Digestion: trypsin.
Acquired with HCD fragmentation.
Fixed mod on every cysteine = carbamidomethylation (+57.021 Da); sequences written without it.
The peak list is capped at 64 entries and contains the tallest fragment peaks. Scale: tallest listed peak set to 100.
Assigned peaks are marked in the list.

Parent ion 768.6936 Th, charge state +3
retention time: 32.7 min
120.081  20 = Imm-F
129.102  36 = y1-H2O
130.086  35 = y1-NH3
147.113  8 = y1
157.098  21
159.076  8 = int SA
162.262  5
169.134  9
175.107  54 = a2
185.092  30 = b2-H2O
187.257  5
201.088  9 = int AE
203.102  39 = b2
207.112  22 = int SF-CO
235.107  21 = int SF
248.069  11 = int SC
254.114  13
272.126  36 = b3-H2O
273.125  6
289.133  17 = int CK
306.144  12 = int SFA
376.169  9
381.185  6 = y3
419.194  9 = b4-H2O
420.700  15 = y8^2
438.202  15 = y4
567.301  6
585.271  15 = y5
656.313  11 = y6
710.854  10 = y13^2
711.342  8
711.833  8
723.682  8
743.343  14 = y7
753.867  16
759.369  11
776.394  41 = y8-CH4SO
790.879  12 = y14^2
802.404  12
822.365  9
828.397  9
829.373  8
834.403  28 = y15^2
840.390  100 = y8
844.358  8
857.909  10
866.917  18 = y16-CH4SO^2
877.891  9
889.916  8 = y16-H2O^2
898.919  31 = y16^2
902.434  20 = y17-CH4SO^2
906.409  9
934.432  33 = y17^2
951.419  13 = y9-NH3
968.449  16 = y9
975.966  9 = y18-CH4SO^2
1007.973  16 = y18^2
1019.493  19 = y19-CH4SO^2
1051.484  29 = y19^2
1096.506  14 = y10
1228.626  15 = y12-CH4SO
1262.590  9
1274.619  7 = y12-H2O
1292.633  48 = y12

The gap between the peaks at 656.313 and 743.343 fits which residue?
The two peaks differ by 87.030; this matches serine (S), residue mass 87.032.

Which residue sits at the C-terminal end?
Lysine, i.e. K.

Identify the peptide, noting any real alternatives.
TTSFAESCKPVQQPSAFGSM[Oxidation]K
Conf.: secure, 99%

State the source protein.
Glycogen synthase kinase-3 beta (GSK3B, P49841, Homo sapiens), residues 7 to 27 (not unique: other genes encoding it, 1).

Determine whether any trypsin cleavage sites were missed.
None.

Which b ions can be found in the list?
b2.